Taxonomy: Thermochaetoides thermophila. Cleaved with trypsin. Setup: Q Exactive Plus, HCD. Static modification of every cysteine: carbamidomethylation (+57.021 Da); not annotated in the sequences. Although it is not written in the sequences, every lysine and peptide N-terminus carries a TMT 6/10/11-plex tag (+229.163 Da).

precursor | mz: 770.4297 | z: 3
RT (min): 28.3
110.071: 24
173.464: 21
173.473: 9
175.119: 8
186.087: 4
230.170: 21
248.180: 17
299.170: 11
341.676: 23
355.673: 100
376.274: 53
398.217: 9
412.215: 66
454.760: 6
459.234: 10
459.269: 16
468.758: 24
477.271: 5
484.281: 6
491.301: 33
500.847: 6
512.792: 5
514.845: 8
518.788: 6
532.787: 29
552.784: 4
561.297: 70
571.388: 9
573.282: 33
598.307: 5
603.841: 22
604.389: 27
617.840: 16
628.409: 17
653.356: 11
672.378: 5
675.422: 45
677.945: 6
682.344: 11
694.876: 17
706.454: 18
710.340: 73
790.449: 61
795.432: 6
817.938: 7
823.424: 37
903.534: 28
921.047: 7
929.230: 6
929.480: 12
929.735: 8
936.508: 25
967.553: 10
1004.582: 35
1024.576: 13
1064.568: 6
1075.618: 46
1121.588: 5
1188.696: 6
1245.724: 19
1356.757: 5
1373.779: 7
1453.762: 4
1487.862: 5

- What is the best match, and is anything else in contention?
  NDNHIIQGIATLDALDK
Match confidence: near certain

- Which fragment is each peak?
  [(376.274, "y1"), (491.301, "y2"), (604.389, "y3"), (675.422, "y4"), (790.449, "y5"), (903.534, "y6"), (1004.582, "y7"), (1075.618, "y8"), (1188.696, "y9"), (1245.724, "y10"), (1373.779, "y11"), (573.282, "b3"), (710.340, "b4"), (355.673, "b4²⁺"), (823.424, "b5"), (412.215, "b5²⁺"), (936.508, "b6"), (468.758, "b6²⁺"), (1064.568, "b7"), (532.787, "b7²⁺"), (1121.588, "b8"), (561.297, "b8²⁺"), (617.840, "b9²⁺"), (653.356, "b10²⁺"), (817.938, "b13²⁺"), (1356.757, "y11-NH3"), (552.784, "b8-NH3²⁺"), (694.876, "b11-H2O²⁺"), (682.344, "a4"), (795.432, "a5"), (186.087, "internal-QG"), (299.170, "internal-IQG"), (110.071, "imm(H)"), (230.170, "intact tag")]

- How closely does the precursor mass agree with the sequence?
  The calculated value is m/z 770.4337, and the resulting error is -5.2 ppm.

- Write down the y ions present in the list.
  y1, y2, y3, y4, y5, y6, y7, y8, y9, y10 and y11.

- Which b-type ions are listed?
  b3, b4, b5, b6, b7, b8, b9, b10 and b13.